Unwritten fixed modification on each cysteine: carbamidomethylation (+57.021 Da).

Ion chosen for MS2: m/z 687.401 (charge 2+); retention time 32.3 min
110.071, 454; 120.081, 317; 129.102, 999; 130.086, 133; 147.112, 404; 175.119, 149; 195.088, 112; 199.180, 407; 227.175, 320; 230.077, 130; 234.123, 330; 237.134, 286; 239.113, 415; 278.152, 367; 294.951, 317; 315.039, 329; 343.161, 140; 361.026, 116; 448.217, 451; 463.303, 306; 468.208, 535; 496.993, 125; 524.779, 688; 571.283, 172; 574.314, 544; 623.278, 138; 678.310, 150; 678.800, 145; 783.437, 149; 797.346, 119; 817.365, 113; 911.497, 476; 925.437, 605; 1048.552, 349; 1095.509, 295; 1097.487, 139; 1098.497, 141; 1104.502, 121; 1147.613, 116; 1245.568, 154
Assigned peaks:
| m/z | ion |
|---|---|
| 147.112 | y1 |
| 571.283 | y5 |
| 783.437 | y7 |
| 911.497 | y8 |
| 1048.552 | y9 |
| 524.779 | y9^2+ |
| 1147.613 | y10 |
| 574.314 | y10^2+ |
| 227.175 | b2 |
| 463.303 | b4 |
| 129.102 | y1-H2O |
| 130.086 | y1-NH3 |
| 199.180 | a2 |
| 110.071 | immonium H |
Proposed sequence: LIVHQIVHTGEK 99%
Mods: none; Chemical formula: C62H104N18O17; Neutral mass: 1372.787 Da; Order not shown by the fragments: I6-V7, H8-E11

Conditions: Sampled organism(s): Homo sapiens. Which fragmentation method? HCD.